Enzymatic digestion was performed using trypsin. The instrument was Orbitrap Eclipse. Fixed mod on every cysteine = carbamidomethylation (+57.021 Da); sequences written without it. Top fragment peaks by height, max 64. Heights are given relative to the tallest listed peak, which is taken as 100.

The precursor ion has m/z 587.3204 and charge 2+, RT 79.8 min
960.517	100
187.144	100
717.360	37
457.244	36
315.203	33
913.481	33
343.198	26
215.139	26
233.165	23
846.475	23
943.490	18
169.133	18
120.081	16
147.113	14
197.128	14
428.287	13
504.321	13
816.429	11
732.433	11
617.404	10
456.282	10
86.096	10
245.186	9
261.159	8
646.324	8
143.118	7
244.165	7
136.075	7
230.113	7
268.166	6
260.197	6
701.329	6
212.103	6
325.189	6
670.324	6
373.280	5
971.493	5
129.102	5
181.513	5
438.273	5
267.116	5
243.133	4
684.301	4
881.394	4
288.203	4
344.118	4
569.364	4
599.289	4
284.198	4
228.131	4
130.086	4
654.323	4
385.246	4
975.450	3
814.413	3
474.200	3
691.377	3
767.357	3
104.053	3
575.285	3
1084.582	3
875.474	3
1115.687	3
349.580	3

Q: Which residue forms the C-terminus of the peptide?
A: Lysine [K].

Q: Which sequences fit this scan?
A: LFPVAAMEAPK
Confidence in the match: near certain

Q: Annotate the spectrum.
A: imm. L/I at 86.096; imm. M at 104.053; imm. F at 120.081; y_1-H2O at 129.102; y_1-NH3 at 130.086; y_1 at 147.113; a_2 at 233.165; y_2 at 244.165; b_2 at 261.159; internal PVA at 268.166; y_3 at 315.203; y_9^2 at 457.244; y_5 at 575.285; internal PVAAME at 599.289; y_6 at 646.324; y_7 at 717.360; y_8 at 816.429; y_9 at 913.481

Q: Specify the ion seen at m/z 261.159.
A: The peak at m/z 261.159 is b_2: the first 2 residues (LF), charge 1+.

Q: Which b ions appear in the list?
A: b2.